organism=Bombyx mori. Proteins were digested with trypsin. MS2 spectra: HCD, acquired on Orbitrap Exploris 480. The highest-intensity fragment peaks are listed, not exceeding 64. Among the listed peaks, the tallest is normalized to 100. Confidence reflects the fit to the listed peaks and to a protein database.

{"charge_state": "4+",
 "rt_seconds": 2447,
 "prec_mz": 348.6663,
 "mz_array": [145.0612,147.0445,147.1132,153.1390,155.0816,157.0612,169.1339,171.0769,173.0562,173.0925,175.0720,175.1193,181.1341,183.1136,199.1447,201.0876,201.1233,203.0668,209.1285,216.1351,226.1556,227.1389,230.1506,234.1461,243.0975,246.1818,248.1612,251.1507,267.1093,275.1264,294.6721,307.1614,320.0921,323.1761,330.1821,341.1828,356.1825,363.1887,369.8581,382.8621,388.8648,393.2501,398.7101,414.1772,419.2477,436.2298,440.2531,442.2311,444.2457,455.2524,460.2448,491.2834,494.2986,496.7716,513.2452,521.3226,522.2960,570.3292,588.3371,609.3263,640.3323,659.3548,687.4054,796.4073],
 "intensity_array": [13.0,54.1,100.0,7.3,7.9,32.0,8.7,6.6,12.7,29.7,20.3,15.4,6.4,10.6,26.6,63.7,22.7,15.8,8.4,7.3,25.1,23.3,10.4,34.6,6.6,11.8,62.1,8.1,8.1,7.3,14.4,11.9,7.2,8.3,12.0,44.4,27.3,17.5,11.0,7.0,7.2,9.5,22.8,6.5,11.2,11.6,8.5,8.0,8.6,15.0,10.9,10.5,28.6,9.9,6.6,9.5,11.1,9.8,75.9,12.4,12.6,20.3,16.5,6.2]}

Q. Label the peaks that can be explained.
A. y1 (147.1132) | y2 (246.1818) | y3 (393.2501) | y4 (522.2960) | y5 (659.3548) | y5²⁺ (330.1821) | y6 (796.4073) | y6²⁺ (398.7101) | y7²⁺ (455.2524)

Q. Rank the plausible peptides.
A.
#1 YGDM[Oxidation]LHHEFVK [99%]

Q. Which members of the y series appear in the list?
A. y1, y2, y3, y4, y5, y6 and y7.

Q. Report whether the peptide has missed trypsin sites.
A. No.

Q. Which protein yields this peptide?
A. Fibroinase (Q6T9Z7), residues 79 to 89.

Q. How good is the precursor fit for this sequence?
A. Theoretical m/z 348.6658; mass error +1.5 ppm.